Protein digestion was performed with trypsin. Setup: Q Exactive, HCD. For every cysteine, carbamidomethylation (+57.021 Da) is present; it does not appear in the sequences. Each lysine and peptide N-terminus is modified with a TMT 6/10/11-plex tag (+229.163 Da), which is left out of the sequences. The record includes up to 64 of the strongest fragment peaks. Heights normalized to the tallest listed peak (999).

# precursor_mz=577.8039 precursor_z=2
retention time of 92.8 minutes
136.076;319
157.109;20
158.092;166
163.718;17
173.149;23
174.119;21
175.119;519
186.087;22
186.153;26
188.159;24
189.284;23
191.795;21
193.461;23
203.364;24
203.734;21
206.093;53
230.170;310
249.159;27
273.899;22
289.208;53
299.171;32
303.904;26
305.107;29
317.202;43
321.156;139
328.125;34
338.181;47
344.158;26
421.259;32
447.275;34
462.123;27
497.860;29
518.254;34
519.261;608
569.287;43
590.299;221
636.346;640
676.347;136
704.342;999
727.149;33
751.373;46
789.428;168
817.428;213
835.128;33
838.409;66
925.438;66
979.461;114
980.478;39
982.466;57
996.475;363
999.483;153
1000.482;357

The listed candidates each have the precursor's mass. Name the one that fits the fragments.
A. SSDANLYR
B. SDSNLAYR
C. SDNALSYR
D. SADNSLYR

Answer: A
Count of matched b and y ions: 10 for A, 8 for B, 6 for C and 7 for D.

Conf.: high
Annotated peaks: b5 = 704.342, y5 = 636.346, b3 = 519.261, y1 = 175.119, imm Y = 136.076, whole tag = 230.170, b4 = 590.299, b6 = 817.428, a6 = 789.428, y1-NH3 = 158.092, y2-NH3 = 321.156, a5 = 676.347, y7 = 838.409, a1 = 289.208, y2 = 338.181, y6 = 751.373, b1 = 317.202, parent-NH3^2 = 569.287, ANL internal = 299.171, AN internal = 186.087, y1-H2O = 157.109